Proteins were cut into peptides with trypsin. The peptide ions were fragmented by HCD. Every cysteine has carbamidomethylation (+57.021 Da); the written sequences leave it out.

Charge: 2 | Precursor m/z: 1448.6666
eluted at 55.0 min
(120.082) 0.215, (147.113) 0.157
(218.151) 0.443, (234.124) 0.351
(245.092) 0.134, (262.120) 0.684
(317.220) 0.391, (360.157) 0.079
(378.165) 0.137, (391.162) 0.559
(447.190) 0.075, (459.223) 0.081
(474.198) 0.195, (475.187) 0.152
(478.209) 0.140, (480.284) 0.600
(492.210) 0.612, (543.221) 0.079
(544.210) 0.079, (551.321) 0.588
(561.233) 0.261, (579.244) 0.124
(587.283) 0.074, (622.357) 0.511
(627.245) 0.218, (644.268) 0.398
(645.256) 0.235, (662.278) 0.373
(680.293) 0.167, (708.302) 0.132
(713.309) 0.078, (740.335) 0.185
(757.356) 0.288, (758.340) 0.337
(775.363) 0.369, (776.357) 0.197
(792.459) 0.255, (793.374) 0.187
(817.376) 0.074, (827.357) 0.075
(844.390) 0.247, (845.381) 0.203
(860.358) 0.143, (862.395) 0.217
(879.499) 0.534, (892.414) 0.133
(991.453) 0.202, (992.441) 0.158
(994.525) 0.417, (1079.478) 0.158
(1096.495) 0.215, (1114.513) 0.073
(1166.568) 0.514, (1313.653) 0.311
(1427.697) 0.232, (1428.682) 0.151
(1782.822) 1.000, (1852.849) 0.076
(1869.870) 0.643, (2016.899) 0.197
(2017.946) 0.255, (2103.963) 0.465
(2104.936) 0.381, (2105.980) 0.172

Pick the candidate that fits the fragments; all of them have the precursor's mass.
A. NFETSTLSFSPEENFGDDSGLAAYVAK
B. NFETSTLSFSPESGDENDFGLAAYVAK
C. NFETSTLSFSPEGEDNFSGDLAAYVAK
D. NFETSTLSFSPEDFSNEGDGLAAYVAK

Option A: NFETSTLSFSPEENFGDDSGLAAYVAK.

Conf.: high
Peak identities:
y17	1782.82
b2	262.12
y18	1869.87
b4	492.21
y4	480.28
y5	551.32
b3	391.16
y9	879.50
y12	1166.57
y6	622.36
y20	2103.96
y2	218.15
y10	994.53
y3	317.22
b6-H2O	662.28
b7-H2O	775.36
a2	234.12
y13	1313.65
b5-H2O	561.23
y8	792.46
y14	1427.70
b8-H2O	862.40
immonium F	120.08
b10-H2O	1096.50
b7-NH3	776.36
y19	2016.90
b4-H2O	474.20
b7	793.37
b6	680.29
y1	147.11
b4-NH3	475.19
int. FET	378.17
b2-NH3	245.09
b5	579.24
int. FET-H2O	360.16
y18-NH3	1852.85
b10	1114.51